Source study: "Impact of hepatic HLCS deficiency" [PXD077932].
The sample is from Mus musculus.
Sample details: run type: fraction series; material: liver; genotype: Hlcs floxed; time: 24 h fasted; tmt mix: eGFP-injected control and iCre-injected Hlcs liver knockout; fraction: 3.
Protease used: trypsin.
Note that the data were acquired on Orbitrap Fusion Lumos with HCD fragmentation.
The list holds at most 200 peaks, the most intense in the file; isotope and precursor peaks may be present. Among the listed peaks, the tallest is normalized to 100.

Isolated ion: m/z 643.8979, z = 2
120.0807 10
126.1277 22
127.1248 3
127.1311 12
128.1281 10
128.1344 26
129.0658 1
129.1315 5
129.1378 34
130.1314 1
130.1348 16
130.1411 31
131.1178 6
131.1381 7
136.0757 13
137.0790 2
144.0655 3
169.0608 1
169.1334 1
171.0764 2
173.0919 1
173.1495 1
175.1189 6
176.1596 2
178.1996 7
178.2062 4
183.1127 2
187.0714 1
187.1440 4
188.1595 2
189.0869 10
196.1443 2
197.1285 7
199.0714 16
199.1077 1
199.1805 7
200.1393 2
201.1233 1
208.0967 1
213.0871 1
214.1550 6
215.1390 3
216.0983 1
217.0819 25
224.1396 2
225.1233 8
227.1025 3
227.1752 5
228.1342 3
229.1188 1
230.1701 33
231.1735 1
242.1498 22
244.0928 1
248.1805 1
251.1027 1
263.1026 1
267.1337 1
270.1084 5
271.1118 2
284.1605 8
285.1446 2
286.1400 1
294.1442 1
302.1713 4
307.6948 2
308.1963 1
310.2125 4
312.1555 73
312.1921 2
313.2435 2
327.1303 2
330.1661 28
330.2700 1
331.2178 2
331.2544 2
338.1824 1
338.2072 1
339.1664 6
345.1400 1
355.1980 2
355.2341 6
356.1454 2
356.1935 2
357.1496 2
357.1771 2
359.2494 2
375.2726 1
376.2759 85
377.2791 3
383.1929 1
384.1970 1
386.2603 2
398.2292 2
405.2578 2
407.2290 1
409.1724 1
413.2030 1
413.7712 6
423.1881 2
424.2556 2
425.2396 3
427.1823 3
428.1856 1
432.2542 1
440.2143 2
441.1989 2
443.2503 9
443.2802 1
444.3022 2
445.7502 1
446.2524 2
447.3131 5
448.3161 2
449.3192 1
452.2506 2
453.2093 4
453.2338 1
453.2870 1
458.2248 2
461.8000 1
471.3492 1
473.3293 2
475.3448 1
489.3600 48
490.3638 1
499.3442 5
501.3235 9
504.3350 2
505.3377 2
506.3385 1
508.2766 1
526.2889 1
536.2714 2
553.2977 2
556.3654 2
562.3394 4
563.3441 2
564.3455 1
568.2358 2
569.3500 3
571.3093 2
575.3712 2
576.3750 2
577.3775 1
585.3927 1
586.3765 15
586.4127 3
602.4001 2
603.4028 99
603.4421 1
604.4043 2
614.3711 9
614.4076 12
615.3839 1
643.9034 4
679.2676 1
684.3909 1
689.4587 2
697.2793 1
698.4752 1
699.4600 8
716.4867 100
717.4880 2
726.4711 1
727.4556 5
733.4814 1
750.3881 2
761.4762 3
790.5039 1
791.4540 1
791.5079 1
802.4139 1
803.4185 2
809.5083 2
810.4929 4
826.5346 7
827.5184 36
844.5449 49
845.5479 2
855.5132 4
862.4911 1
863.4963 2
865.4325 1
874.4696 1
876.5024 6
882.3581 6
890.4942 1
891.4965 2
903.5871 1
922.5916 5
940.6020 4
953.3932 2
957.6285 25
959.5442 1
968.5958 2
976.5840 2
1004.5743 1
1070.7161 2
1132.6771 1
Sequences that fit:
- DTILQLNLK(tmt) [99%]
PTMs: a TMT 6/10/11-plex tag on K9
Elemental formula: C55[13C]4H104N13[15N]O17
Calculated monoisotopic mass: 1285.7808 Da
Intensity explained: 71%
Observed mass: 1285.781 Da
Ions assigned: 126.1277 = tag reporter; 127.1248 = tag reporter; 127.1311 = tag reporter; 128.1281 = tag reporter; 128.1344 = tag reporter; 129.1315 = tag reporter; 129.1378 = tag reporter; 130.1314 = tag reporter; 130.1348 = tag reporter; 130.1411 = tag reporter; 131.1381 = tag reporter; 187.1440 = internal TI-CO; 189.0869 = a2; 197.1285 = internal TI-H2O; 199.0714 = b2-H2O; 199.1805 = internal IL-CO; 200.1393 = internal LN-CO; 214.1550 = internal LQ-CO; 215.1390 = internal TI; 217.0819 = b2; 227.1752 = internal IL; 228.1342 = internal LN; 230.1701 = whole tag; 231.1735 = whole tag iso1; 242.1498 = internal LQ; 302.1713 = a3; 312.1555 = b3-H2O; 330.1661 = b3; 355.2341 = internal ILQ; 356.1935 = internal QLN; 359.2494 = y1-NH3; 376.2759 = y1; 377.2791 = y1 iso1; 425.2396 = b4-H2O; 443.2503 = b4; 471.3492 = y2-H2O; 489.3600 = y2; 490.3638 = y2 iso1; 553.2977 = b5-H2O; 571.3093 = b5; 585.3927 = y3-H2O; 603.4028 = y3; 604.4043 = y3 iso1; 684.3909 = b6; 698.4752 = y4-H2O; 699.4600 = y4-NH3; 716.4867 = y4; 717.4880 = y4 iso1; 827.5184 = y5-NH3; 844.5449 = y5; 845.5479 = y5 iso1; 940.6020 = y6-NH3; 957.6285 = y6; 1070.7161 = y7